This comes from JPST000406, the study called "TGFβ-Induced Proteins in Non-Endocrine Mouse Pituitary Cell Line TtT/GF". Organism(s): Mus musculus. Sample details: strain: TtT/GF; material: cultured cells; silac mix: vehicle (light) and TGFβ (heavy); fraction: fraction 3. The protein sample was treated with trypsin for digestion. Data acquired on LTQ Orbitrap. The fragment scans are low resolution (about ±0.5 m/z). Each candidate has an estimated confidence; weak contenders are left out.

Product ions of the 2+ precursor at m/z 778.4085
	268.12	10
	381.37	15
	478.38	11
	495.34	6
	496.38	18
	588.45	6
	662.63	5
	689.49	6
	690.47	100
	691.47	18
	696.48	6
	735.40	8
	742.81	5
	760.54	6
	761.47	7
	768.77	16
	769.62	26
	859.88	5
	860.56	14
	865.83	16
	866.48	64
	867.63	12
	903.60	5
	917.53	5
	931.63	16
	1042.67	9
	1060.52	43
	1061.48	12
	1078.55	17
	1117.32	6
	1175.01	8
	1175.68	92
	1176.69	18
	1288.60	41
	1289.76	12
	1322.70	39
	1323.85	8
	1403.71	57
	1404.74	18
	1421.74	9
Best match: AR[Label:13C(6)]PFPDGLAEDIDK[Label:13C(6)]
Assignment confidence: 99%
Modifications: a heavy SILAC label on R2 and a heavy SILAC label on K14
Molecular formula: C56[13C]12H106N18O23
Calculated monoisotopic mass: 1554.8081 Da
Precursor mass error: -3.6 ppm
Matched intensity: 87%
Bond coverage: 10 of 13
Protein match: Elongation factor 2 (Eef2, P58252)
Observed mass: 1554.802 Da
Fragment matches: 268.12 y2 | 381.37 y3 | 496.38 y4 | 696.48 y6 | 866.48 y8 | 1078.55 y10 | 1322.70 y12 | 742.81 y13++ | 478.38 b4 | 690.47 b6 | 860.56 b8 | 931.63 b9 | 1060.52 b10 | 1175.68 b11 | 588.45 b11++ | 1288.60 b12 | 1403.71 b13 | 1042.67 b10-H2O | 903.60 a9 | 769.62 parent-H2O++ | 691.47 b6 isotope | 867.63 y8 isotope | 1061.48 b10 isotope | 1176.69 b11 isotope | 1289.76 b12 isotope | 1323.85 y12 isotope | 1404.74 b13 isotope